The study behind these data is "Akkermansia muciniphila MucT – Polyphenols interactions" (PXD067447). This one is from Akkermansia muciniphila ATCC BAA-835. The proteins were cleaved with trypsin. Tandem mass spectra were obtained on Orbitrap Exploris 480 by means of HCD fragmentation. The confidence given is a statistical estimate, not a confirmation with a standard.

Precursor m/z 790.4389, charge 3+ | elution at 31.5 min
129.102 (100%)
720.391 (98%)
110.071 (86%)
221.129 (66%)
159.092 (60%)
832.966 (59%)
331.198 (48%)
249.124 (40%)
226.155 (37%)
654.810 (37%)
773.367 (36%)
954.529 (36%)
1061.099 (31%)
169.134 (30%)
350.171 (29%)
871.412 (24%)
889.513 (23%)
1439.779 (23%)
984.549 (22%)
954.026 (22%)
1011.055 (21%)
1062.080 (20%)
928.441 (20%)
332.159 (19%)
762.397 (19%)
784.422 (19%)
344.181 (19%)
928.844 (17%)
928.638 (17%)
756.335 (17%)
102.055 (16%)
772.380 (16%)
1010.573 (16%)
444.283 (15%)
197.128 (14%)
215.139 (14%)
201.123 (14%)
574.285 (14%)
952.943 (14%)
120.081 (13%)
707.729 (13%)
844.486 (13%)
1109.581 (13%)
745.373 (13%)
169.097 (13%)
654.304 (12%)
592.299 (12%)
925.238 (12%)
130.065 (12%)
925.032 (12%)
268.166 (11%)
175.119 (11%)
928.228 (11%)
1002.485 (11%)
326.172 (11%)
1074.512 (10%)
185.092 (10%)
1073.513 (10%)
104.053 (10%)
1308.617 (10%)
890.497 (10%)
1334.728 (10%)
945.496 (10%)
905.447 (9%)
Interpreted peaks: 331.198 is y3; 444.283 is y4; 844.486 is y8; 1439.779 is y14; 720.391 is y14^2; 832.966 is y16^2; 889.513 is y17^2; 954.026 is y18^2; 1010.573 is y19^2; 1061.099 is y20^2; 707.729 is y20^3; 249.124 is b2; 350.171 is b3; 592.299 is b5; 129.102 is y1-18; 332.159 is b3-18; 574.285 is b5-18; 1011.055 is b19-18^2; 221.129 is a2; 326.172 is int. TLE-18; 344.181 is int. TLE; 102.055 is imm(E); 120.081 is imm(F); 954.529 is y18^2 isotope
Rank 1: TFTLELPKPPSGEKSAIELPSK (prob. 90%)
Monoisotopic mass: 2368.2890 Da | Mass error: +2.5 ppm | Bonds covered: 9 of 21 | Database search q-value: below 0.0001 | Protein match: Uncharacterized protein (Amuc_0174, B2ULX4) | Residues: 181-202 | Protein's organism: Akkermansia muciniphila | Residues whose order the peaks leave open: T1-F2, P7-K8, P9-K14, S15-E18, P20-K22